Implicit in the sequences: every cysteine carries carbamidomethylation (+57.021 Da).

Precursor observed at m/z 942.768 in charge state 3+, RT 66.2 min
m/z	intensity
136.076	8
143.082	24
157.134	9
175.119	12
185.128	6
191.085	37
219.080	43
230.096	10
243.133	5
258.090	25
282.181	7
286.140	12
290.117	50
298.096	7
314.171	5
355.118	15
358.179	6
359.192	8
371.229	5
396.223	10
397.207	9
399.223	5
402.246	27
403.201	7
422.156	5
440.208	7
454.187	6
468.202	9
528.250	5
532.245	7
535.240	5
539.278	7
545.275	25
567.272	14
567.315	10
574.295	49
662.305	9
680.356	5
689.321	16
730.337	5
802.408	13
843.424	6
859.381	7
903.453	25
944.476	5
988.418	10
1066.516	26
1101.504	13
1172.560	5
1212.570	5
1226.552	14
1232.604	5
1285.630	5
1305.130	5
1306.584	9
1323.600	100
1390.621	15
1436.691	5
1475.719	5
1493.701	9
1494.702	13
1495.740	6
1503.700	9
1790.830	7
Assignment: SMALEEYLVCHGIPCYTLDGDNIR
Match confidence: 99%
Runners-up: none close
Mods: only the fixed ones
Elemental formula: C121H188N32O40S3
Theoretical neutral mass: 2825.2823 Da
Bond coverage: 15 of 23
Taxon: Homo sapiens
Observed mass: 2825.282 Da
Fragment annotation: 136.076 immonium Y, 157.134 AL-CO internal, 175.119 y1, 185.128 AL internal, 191.085 a2, 219.080 b2, 230.096 PC-CO internal, 243.133 LE internal, 258.090 PC internal, 286.140 LDG internal, 290.117 b3, 298.096 CH internal, 314.171 ALE internal, 355.118 CHG internal, 402.246 y3, 403.201 b4, 422.156 EEY internal, 454.187 VCHG internal, 468.202 CHGI internal, 532.245 b5, 535.240 LEEY internal, 574.295 y5, 662.305 y11 2+, 689.321 y6, 802.408 y7, 903.453 y8, 1066.516 y9, 1226.552 y10, 1306.584 y11-NH3, 1323.600 y11, 1390.621 b12, 1436.691 y12, 1493.701 y13, 1494.702 y13 isotope, 1503.700 b13

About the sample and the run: The sample under study is from Homo sapiens. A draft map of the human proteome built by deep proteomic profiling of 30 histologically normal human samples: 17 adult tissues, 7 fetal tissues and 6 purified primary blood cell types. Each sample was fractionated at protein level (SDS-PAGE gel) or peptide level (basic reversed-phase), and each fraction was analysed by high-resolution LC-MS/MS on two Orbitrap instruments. The sample: clinical group: histologically normal; time: adult; material: monocytes; extract: basic reversed-phase peptide fractionation; method: basic reversed-phase fractionation, LTQ Orbitrap Elite; fraction: 23. Fragmentation used: HCD.